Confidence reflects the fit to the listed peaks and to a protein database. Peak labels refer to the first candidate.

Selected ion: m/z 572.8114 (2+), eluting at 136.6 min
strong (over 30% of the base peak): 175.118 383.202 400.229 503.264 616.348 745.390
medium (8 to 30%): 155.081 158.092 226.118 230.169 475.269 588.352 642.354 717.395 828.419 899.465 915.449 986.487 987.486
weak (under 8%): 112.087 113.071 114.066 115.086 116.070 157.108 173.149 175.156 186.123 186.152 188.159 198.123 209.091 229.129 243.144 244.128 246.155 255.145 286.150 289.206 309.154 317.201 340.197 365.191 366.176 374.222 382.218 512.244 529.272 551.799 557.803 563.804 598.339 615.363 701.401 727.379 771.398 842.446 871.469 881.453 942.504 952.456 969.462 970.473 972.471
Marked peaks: y1 +R at 175.118 | y2 +A at 246.155 | y4 +PG at 400.229 | y5 +E at 529.272 | y6 +L at 642.354 | y7 +E at 771.398 | y8 +G at 828.419 | b1 +[TMT6plex]-S at 317.201 | b2 +G at 374.222 | b3 +E at 503.264 | b4 +L at 616.348 | b5 +E at 745.390 | b6 +P at 842.446 | b7 +G at 899.465 | y1-H2O at 157.108 | y1-NH3 at 158.092 | y2-NH3 at 229.129 | y3-NH3 at 286.150 | y4-H2O at 382.218 | y4-NH3 at 383.202 | y5-NH3 at 512.244 | b4-H2O at 598.339 | b5-H2O at 727.379 | b7-H2O at 881.453 | a1 at 289.206 | a3 at 475.269 | a4 at 588.352 | a5 at 717.395 | a7 at 871.469 | prec-H2O(2+) at 563.804 | int(PG) at 155.081 | int(PGA) at 226.118 | imm. R-NH3 at 112.087 | intact tag at 230.169
Sequence: [TMT6plex]-SGELEPGAR - 0.99
Calculated mass: 1143.6087 Da | Backbone bonds with an ion: 8 of 8 | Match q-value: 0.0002

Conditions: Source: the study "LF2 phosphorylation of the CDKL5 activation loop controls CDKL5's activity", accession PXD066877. The sample is from Chlamydomonas reinhardtii. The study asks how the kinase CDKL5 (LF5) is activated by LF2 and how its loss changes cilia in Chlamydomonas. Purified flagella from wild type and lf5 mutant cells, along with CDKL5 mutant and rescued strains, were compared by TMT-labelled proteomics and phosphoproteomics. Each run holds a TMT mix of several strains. Sample details: method: TMT 6-plex, Q Exactive Plus. Peptides were generated by digestion with trypsin. Fragmentation: HCD.